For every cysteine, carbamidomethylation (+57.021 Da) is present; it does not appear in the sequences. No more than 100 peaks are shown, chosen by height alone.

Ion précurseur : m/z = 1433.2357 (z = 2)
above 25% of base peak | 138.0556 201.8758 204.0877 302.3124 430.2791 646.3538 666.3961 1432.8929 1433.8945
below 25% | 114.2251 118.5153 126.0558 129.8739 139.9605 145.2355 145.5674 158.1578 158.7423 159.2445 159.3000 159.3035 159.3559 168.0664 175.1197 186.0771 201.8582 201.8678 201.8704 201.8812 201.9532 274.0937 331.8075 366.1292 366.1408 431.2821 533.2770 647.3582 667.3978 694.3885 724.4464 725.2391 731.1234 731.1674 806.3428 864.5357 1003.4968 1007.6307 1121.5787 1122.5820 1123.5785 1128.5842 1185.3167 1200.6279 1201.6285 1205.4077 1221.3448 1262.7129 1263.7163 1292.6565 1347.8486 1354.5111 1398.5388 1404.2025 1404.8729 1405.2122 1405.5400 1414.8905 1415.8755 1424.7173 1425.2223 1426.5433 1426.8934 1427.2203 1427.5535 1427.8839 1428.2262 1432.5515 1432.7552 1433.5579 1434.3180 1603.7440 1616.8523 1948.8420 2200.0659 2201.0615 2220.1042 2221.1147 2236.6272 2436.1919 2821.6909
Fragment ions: 430.2791: y(4) | 646.3538: y(6) | 666.3961: b(6) | 1262.7129: b(12) | 1603.7440: y(15) | 1263.7163: b(12) M+1 | 1425.2223: prec-17^2+ M+1 | 2220.1042: b(21) | 431.2821: y(4) M+1 | 175.1197: y(1) | 2200.0659: y(21) | 2221.1147: b(21) M+1 | 2201.0615: y(21) M+1 | 1424.7173: prec-17^2+ | 647.3582: y(6) M+1 | 1200.6279: y(12) | 2436.1919: b(23) | 1201.6285: y(12) M+1 | 667.3978: b(6) M+1
Possible identities:
1. LIRPADLTLGPDNCEPLASADTDGVVR - 0.60
2. anything else - 0.40

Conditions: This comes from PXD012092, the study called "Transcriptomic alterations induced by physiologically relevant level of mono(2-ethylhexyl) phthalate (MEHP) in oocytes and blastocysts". This one is from Bos taurus. Proteolysis: trypsin. The spectra were recorded on Q Exactive.